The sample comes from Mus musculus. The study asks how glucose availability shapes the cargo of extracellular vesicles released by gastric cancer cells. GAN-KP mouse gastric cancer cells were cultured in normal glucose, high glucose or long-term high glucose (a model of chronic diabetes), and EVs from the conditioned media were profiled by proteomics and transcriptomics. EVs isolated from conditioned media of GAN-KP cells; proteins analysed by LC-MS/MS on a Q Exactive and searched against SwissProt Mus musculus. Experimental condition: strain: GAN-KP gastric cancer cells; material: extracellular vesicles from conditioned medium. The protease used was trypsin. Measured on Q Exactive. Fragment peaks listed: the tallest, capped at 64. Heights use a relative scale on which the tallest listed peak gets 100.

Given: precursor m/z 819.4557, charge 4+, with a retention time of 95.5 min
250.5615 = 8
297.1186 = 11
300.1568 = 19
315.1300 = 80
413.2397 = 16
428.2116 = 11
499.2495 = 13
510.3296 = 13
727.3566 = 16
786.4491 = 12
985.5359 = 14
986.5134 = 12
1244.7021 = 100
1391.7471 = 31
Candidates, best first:
1) DAQIADILSTAGTVVTITIM(ox)PTFIFEHIIK (55%)
Interpreted peaks:
250.5615 = 8 = none
297.1186 = 11 = b3-H2O
300.1568 = 19 = internal-IAD
315.1300 = 80 = b3
413.2397 = 16 = internal-IADI
428.2116 = 11 = b4
499.2495 = 13 = b5
510.3296 = 13 = none
727.3566 = 16 = b7
786.4491 = 12 = y6
985.5359 = 14 = none
986.5134 = 12 = none
1244.7021 = 100 = y10
1391.7471 = 31 = y11